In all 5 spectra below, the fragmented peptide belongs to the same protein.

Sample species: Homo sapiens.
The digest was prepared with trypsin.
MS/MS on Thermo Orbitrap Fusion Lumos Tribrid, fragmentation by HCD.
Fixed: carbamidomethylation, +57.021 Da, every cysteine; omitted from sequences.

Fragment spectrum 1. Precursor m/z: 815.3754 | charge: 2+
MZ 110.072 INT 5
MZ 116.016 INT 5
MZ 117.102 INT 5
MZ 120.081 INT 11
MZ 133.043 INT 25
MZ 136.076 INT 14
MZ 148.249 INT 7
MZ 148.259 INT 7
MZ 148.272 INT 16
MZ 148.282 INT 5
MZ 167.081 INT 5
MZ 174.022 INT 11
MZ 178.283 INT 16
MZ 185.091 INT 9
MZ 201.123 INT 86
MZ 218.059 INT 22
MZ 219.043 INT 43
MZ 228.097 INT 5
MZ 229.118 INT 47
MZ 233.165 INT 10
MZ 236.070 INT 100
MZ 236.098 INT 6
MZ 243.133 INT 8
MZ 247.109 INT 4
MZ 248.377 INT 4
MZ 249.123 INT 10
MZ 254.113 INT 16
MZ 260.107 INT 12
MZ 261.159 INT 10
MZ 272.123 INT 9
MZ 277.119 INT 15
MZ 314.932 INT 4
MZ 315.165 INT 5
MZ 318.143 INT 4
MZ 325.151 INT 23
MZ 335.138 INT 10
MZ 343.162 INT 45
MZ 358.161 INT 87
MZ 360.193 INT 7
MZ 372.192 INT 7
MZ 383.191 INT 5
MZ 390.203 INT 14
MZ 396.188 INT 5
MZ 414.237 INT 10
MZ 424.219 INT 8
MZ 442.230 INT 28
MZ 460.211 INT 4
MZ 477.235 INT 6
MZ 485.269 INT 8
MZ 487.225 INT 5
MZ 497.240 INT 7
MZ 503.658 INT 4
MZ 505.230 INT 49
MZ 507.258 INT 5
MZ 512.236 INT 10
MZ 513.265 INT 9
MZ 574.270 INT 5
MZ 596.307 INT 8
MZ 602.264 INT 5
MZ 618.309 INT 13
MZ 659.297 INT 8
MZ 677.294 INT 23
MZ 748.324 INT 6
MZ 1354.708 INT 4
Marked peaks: {"236.070": "y2 +CG", "335.138": "y3 +V", "677.294": "y7", "748.324": "y8 +A", "229.118": "b2 +DI", "358.161": "b3 +E", "505.230": "b4 +F", "618.309": "b5 +I", "218.059": "y2-H2O", "487.225": "b4-H2O", "201.123": "a2", "477.235": "a4", "167.081": "int PS-H2O", "185.091": "int PS", "233.165": "int FI-CO", "243.133": "int IE", "249.123": "int EF-CO", "254.113": "int PSS-H2O", "260.107": "int VC", "261.159": "int FI", "272.123": "int PSS", "277.119": "int EF", "343.162": "int APSS", "372.192": "int IEF-H2O", "390.203": "int IEF", "424.219": "int FIY", "442.230": "int PSSAV", "602.264": "int PSSAVC", "120.081": "imm. F", "133.043": "imm. C(cam)", "136.076": "imm. Y"}
Top hit: DIEFIYTAPSSAVCG
Posterior probability: 0.99

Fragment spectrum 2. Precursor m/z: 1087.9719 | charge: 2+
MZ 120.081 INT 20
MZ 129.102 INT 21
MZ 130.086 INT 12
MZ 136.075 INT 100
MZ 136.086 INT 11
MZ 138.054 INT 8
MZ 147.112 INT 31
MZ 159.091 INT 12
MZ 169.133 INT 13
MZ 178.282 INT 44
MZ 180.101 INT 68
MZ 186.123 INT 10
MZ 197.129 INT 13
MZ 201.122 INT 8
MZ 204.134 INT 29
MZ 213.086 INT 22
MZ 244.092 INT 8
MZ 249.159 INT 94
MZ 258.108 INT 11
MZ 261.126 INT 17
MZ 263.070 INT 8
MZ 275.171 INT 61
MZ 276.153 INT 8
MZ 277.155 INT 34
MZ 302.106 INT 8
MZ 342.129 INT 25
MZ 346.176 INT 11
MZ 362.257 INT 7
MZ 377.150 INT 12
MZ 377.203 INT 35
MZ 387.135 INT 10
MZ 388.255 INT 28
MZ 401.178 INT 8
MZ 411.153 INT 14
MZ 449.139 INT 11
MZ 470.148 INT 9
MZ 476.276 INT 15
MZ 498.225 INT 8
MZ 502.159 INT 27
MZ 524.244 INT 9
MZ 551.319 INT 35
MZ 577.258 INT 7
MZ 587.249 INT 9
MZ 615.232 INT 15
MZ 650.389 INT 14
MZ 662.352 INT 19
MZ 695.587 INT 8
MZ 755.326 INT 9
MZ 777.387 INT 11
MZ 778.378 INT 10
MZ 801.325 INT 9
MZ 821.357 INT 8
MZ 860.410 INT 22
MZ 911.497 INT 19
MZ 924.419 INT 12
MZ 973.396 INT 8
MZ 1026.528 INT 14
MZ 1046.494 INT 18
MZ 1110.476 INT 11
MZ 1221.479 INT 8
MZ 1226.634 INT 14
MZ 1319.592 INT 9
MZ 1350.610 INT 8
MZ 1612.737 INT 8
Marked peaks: {"147.112": "y1 +K", "276.153": "y2 +E", "377.203": "y3 +T", "476.276": "y4 +V", "662.352": "y5 +W", "777.387": "y6 +D", "924.419": "y7 +M(ox)", "1110.476": "y8 +W", "277.155": "b2 +YI", "129.102": "y1-H2O", "130.086": "y1-NH3", "860.410": "y7-CH4SO", "1046.494": "y8-CH4SO", "346.176": "b3-H2O", "249.159": "a2", "342.129": "int PDE", "502.159": "int PDEC", "801.325": "int PDECLW", "136.075": "imm. Y", "159.091": "imm. W"}
Top hit: YISSPDECLWM(ox)DWVTEK
Posterior probability: 0.99

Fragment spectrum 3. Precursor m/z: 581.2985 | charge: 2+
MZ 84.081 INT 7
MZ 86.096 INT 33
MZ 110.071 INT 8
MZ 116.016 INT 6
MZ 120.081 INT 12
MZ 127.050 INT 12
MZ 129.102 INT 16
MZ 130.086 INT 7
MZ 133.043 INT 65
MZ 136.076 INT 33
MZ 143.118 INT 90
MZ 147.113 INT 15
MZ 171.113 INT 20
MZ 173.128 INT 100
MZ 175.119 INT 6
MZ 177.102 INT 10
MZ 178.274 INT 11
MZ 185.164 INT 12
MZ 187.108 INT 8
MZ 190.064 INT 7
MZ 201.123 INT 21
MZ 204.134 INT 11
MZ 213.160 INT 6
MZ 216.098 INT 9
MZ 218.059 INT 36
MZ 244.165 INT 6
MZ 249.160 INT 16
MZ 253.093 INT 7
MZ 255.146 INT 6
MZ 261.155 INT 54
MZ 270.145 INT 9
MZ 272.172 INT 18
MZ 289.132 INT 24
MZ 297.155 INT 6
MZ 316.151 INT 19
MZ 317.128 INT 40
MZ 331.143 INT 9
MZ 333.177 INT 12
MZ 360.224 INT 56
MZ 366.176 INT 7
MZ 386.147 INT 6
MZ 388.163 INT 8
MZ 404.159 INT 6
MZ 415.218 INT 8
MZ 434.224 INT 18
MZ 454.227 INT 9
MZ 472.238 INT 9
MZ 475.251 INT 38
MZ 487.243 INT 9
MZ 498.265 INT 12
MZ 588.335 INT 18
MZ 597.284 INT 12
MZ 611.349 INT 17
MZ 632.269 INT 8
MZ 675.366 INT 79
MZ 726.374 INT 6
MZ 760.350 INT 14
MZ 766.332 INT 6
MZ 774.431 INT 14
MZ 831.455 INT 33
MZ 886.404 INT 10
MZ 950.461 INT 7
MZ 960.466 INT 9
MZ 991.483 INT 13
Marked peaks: {"147.113": "y1 +K", "204.134": "y2 +G", "261.155": "y3 +G", "360.224": "y4 +V", "475.251": "y5 +D", "588.335": "y6 +L", "675.366": "y7 +S", "774.431": "y8 +V", "831.455": "y9 +G", "991.483": "y10 +C", "171.113": "b2 +AV", "331.143": "b3 +C", "388.163": "b4 +G", "129.102": "y1-H2O", "130.086": "y1-NH3", "187.108": "y2-NH3", "143.118": "a2", "173.128": "int SL-CO", "190.064": "int CG-CO", "201.123": "int SL", "218.059": "int CG", "316.151": "int SLD", "317.128": "int VCG", "404.159": "int CGVS", "415.218": "int VSLD", "84.081": "imm. K-NH3", "86.096": "imm. L/I", "133.043": "imm. C(cam)"}
Top hit: AVCGVSLDVGGK
Posterior probability: 0.99

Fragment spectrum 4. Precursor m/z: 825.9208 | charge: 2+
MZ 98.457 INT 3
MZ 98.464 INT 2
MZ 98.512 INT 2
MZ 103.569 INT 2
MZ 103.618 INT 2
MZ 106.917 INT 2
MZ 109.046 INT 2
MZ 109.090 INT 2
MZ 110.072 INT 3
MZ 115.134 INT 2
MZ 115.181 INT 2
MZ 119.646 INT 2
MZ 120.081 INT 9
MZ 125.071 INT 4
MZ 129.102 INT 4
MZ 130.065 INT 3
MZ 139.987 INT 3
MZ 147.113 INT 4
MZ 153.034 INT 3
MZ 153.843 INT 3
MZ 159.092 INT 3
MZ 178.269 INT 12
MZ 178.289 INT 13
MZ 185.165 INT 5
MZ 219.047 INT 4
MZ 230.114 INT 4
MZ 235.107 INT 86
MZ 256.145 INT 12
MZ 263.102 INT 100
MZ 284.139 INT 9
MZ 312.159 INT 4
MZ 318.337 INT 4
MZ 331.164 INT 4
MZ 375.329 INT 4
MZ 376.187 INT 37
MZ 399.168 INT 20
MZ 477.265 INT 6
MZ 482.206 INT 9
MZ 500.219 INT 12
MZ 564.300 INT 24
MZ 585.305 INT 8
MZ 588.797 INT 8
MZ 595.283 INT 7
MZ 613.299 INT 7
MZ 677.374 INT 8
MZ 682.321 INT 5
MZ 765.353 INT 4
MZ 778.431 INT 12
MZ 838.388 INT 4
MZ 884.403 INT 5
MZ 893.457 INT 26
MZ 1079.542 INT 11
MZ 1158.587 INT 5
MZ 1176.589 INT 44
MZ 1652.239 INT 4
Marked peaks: {"147.113": "y1 +K", "477.265": "y4 +TTQ", "564.300": "y5 +S", "778.431": "y7 +TL", "893.457": "y8 +D", "1079.542": "y9 +W", "1176.589": "y10 +P", "588.797": "y10^2+", "263.102": "b2 +DF", "376.187": "b3 +I", "129.102": "y1-H2O", "1158.587": "y10-H2O", "235.107": "a2", "230.114": "int TQ", "256.145": "int PW-CO", "284.139": "int PW", "399.168": "int PWD", "613.299": "int PWDTL", "120.081": "imm. F", "159.092": "imm. W"}
Top hit: DFIVPWDTLSTTQK
Posterior probability: 0.99

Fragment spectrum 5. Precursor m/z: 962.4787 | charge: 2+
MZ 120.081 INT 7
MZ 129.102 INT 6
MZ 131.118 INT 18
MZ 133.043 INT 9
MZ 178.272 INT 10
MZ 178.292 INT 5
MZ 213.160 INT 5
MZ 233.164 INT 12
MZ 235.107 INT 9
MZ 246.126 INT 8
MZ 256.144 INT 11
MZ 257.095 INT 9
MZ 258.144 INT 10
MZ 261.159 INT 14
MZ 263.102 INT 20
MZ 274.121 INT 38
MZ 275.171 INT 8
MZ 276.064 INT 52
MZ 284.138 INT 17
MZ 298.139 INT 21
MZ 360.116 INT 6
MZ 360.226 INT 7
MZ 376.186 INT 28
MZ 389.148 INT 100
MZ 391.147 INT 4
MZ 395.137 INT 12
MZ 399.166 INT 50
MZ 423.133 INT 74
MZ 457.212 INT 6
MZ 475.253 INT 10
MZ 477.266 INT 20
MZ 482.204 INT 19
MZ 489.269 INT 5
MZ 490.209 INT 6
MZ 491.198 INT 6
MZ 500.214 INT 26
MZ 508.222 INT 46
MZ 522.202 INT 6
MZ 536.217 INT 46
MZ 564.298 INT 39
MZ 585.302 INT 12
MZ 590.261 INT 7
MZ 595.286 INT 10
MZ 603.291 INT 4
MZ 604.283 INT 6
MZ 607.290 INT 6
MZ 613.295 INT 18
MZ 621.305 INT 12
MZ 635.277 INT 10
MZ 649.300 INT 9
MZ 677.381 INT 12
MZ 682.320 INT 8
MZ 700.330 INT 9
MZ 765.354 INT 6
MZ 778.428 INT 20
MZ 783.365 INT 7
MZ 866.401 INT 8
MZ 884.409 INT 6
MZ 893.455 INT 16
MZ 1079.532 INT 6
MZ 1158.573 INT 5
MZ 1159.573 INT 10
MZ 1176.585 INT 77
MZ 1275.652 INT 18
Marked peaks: {"275.171": "y2 +QK", "477.266": "y4 +TT", "564.298": "y5 +S", "677.381": "y6 +L", "778.428": "y7 +T", "893.455": "y8 +D", "1079.532": "y9 +W", "1176.585": "y10 +P", "1275.652": "y11 +V", "274.121": "b2 +LC", "389.148": "b3 +D", "536.217": "b4 +F", "649.300": "b5 +I", "129.102": "y1-H2O", "258.144": "y2-NH3", "1158.573": "y10-H2O", "246.126": "a2", "508.222": "a4", "621.305": "a5", "213.160": "int IV", "233.164": "int FI-CO", "235.107": "int DF-CO", "256.144": "int PW-CO", "261.159": "int FI", "263.102": "int DF", "276.064": "int CD", "284.138": "int PW", "360.226": "int FIV", "376.186": "int DFI", "399.166": "int PWD", "423.133": "int CDF", "475.253": "int DFIV", "500.214": "int PWDT", "613.295": "int PWDTL", "700.330": "int PWDTLS", "120.081": "imm. F", "133.043": "imm. C(cam)"}
Top hit: LCDFIVPWDTLSTTQK
Posterior probability: 0.99

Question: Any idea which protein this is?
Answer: Metalloproteinase inhibitor 2 (TIMP2, P16035).

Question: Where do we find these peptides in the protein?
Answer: DIEFIYTAPSSAVCG (85-99), AVCGVSLDVGGK (96-107), LCDFIVPWDTLSTTQK (126-141), DFIVPWDTLSTTQK (128-141), YISSPDECLWMDWVTEK (165-181).

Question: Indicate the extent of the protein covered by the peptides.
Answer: 25%, that is 56 of 220 residues.